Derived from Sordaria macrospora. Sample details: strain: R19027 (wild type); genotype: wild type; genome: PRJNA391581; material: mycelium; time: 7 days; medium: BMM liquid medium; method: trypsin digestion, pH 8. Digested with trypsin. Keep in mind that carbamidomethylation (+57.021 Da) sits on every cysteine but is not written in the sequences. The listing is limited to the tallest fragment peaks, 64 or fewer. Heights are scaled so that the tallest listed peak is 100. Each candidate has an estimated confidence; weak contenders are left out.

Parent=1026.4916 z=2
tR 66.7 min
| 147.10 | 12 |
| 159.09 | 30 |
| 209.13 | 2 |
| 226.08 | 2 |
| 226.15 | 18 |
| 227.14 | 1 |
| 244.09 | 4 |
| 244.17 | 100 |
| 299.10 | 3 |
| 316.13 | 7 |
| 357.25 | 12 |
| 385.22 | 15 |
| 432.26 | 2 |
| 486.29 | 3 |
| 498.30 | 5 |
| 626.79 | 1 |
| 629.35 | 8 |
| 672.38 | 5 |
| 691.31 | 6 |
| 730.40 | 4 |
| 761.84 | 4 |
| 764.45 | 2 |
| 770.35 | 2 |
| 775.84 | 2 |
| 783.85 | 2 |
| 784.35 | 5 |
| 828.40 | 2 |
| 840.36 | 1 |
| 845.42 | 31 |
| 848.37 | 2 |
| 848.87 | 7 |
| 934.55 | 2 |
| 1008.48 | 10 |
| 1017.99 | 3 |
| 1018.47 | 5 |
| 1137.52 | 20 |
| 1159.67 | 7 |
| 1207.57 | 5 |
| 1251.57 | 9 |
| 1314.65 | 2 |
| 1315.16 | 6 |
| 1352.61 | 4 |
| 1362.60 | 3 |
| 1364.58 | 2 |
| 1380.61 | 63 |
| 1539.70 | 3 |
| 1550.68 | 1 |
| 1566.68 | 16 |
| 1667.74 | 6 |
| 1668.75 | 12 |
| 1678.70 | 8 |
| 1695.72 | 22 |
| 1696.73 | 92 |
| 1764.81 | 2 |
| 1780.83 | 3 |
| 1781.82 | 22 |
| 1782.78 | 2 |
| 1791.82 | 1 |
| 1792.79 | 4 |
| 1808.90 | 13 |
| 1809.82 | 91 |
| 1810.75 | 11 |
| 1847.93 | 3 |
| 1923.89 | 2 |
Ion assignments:
y2 +PK	244.17
y3 +I	357.25
y4 +E	486.29
y5 +W	672.38
y9	1207.57
y13	1667.74
y14 +D	1782.78
b3 +RID	385.22
b4 +I	498.30
b5 +M	629.35
b6 +T	730.40
b7 +D	845.42
b8 +Y	1008.48
b9 +E	1137.52
b10 +N	1251.57
b11 +E	1380.61
b12 +W	1566.68
b12 2+	783.85
b13 +E	1695.72
b13 2+	848.37
y2-H2O	226.15
y2-NH3	227.14
b7-NH3	828.40
b11-H2O	1362.60
b13-NH3	1678.70
a11	1352.61
internal-EN-H2O	226.08
internal-EN	244.09
internal-EW	316.13
immonium W	159.09
y13 isotope	1668.75
Candidates, best first:
1) RIDIMTDYENEWEIPK, confident, 99%
PTMs: none
Calculated mass: 2050.9670 Da
Precursor error: +0.8 ppm
Bonds covered: 13 of 15
From protein: Multicopper oxidase (SMACR_03042, A0A8S8ZTW7)
Protein positions: 141-156
Protein's organism: Sordaria macrospora
Residues whose order the peaks leave open: R1-I2, P15-K16